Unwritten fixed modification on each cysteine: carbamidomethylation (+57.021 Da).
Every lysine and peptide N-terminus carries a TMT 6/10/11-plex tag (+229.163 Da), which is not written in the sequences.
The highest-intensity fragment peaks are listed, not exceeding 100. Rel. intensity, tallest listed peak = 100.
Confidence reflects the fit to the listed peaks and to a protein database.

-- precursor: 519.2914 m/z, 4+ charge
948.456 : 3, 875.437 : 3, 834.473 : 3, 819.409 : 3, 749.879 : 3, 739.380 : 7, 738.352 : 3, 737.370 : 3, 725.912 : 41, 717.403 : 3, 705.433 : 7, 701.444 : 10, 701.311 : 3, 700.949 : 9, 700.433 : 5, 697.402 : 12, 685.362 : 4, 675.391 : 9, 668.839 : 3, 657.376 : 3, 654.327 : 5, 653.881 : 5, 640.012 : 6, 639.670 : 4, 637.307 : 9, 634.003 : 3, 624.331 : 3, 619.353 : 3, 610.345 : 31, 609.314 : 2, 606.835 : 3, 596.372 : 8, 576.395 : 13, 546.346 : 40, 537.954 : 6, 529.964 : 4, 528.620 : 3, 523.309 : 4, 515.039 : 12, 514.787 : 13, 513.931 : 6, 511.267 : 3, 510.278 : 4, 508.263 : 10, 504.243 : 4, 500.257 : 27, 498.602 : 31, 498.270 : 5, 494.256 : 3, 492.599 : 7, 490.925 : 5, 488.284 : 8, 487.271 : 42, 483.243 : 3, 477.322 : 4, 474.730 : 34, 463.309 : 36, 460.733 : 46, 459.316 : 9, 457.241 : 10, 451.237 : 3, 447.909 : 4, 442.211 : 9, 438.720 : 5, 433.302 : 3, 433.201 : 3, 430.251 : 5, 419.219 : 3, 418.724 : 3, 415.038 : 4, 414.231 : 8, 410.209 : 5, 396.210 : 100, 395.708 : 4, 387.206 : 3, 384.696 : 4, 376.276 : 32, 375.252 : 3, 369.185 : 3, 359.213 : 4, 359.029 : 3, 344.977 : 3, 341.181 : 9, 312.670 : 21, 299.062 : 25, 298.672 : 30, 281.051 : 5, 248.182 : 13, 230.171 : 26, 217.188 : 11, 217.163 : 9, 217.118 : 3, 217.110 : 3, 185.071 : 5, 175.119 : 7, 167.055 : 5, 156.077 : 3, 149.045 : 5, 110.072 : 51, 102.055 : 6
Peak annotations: Imm-E (102.055); Imm-H (110.072); intact tag (230.171); b4^2+ (312.670); b5^2+ (341.181); b1 (359.213); y1 (376.276); b6^2+ (384.696); b8^3+ (414.231); b2 (430.251); b7-18^2+ (433.201); b7^2+ (442.211); b9^3+ (457.241); y2 (463.309); b3 (487.271); b10^3+ (500.257); parent-18^4+ (514.787); parent-17^4+ (515.039); y10^3+ (529.964); b11^3+ (537.954); y3 (576.395); y6^2+ (596.372); b4 (624.331); y7^2+ (653.881); b9^2+ (685.362); y8^2+ (697.402); y4 (705.433); y9-17^2+ (717.403); y9^2+ (725.912); b10^2+ (749.879); y5 (834.473)
Hits:
  EAGHGSDKEEISK, probability 0.99
PTMs: only the fixed ones; Elemental formula: C80[13C]12H151N20[15N]3O30; Calculated monoisotopic mass: 2073.1311 Da; Error: +2.6 ppm; Matched intensity: 41%; Backbone bonds with an ion: 12 of 12; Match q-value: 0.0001; Species: Rattus norvegicus; Precursor neutral mass: 2073.136 Da

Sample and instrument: This one is from Rattus norvegicus. Sample conditions: material: adenohypophysis; multiplexed conditions: negative control and GnRH (gonadorelin) treated. Protein digestion was performed with trypsin. Instrument: Q Exactive HF; fragmentation: HCD.